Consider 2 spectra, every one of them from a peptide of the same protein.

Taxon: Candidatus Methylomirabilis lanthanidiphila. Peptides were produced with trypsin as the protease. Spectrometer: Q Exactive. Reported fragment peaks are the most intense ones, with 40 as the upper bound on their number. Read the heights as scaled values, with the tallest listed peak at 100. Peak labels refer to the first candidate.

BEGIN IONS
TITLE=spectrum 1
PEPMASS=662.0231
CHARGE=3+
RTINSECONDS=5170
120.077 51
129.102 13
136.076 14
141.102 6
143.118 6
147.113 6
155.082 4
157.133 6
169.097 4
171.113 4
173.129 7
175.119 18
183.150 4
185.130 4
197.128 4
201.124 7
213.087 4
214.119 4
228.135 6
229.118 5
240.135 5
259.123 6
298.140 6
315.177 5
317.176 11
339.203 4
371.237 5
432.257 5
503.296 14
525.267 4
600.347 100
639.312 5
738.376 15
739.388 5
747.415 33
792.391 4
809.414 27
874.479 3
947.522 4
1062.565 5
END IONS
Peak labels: 175.119 is y1 +R, 432.257 is y4 +ASV, 503.296 is y5 +A, 600.347 is y6 +P, 747.415 is y7 +F, 947.522 is y9 +SL, 1062.565 is y10 +D, 213.087 is b2 +DP, 525.267 is b5 +LQA, 639.312 is b6 +N, 738.376 is b7 +V, 809.414 is b8 +A, 792.391 is b8-NH3, 141.102 is int(PA-CO), 143.118 is int(VA-CO), 157.133 is int(AI-CO), 169.097 is int(PA), 171.113 is int(VA), 173.129 is int(SL-CO), 185.130 is int(AI), 201.124 is int(SL), 214.119 is int(NV), 229.118 is int(ID), 240.135 is int(PAA), 339.203 is int(PLQ)
Putative peptide: DPLQANVAIDSLFPAASVR
Confidence: 99%

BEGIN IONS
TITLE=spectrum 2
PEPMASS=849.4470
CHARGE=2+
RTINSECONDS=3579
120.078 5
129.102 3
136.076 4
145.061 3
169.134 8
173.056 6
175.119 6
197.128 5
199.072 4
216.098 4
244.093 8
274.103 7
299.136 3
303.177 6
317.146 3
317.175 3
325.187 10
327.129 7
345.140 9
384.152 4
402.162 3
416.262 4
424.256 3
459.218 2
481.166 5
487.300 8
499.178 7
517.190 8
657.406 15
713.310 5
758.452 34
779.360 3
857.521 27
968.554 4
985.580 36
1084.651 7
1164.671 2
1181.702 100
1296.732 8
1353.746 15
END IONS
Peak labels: 175.119 is y1 +R, 303.177 is y3 +GA, 416.262 is y4 +L, 487.300 is y5 +A, 657.406 is y7 +GL, 758.452 is y8 +T, 857.521 is y9 +V, 985.580 is y10 +Q, 1084.651 is y11 +V, 1181.702 is y12 +P, 1296.732 is y13 +D, 1353.746 is y14 +G, 173.056 is b2 +DG, 244.093 is b3 +A, 345.140 is b4 +T, 402.162 is b5 +G, 517.190 is b6 +D, 713.310 is b8 +PV, 968.554 is y10-NH3, 1164.671 is y12-NH3, 327.129 is b4-H2O, 384.152 is b5-H2O, 499.178 is b6-H2O, 145.061 is a2, 216.098 is a3, 317.146 is a4, 169.134 is int(PV-CO), 197.128 is int(PV), 274.103 is int(TGD), 325.187 is int(PVQ), 424.256 is int(PVQV)
Putative peptide: DGATGDPVQVTGLALGAR
Confidence: 99%

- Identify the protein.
  IPTL-CTERM protein sorting domain-containing protein (MELA_00855, A0A564ZIL9).

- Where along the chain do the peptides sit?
  DGATGDPVQVTGLALGAR (55-72), DPLQANVAIDSLFPAASVR (89-107).

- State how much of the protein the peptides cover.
  They cover 37 of 316 residues (12%).